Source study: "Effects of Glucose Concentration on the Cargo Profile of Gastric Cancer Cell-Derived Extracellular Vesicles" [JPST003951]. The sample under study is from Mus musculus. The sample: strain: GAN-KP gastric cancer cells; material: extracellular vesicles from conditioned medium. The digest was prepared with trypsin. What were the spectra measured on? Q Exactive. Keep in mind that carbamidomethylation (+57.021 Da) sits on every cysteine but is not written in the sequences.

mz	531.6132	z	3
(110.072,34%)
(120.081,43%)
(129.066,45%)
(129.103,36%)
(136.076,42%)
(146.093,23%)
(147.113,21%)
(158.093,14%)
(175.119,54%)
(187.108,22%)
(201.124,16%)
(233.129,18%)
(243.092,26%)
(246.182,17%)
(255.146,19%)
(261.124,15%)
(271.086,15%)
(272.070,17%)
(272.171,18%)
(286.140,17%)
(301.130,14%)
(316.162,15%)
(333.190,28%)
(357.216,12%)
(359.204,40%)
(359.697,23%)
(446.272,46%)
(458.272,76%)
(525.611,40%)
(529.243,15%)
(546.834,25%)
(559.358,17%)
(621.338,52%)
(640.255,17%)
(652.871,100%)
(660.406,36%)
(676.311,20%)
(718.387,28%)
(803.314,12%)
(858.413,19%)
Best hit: QCPDRYLTLLSAR (very high, 99%)
Mods: only the fixed ones; Chemical formula: C68H113N21O21S; Backbone bonds with an ion: 7 of 12; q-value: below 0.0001
Peak identities: imm. Y (136.076) | y(1)-NH3+ (158.093) | y(1)+ (175.119) | internal LS (201.124) | b(2)-H2O+ (271.086) | b(2)-NH3+ (272.070) | y(3)-NH3+ (316.162) | y(3)+ (333.190) | y(4)+ (446.272) | precursor-H2O+++ (525.611) | y(9)++ (546.834) | y(5)+ (559.358) | b(5)-NH3+ (640.255) | y(11)++ (652.871) | y(6)+ (660.406) | b(6)-NH3+ (803.314)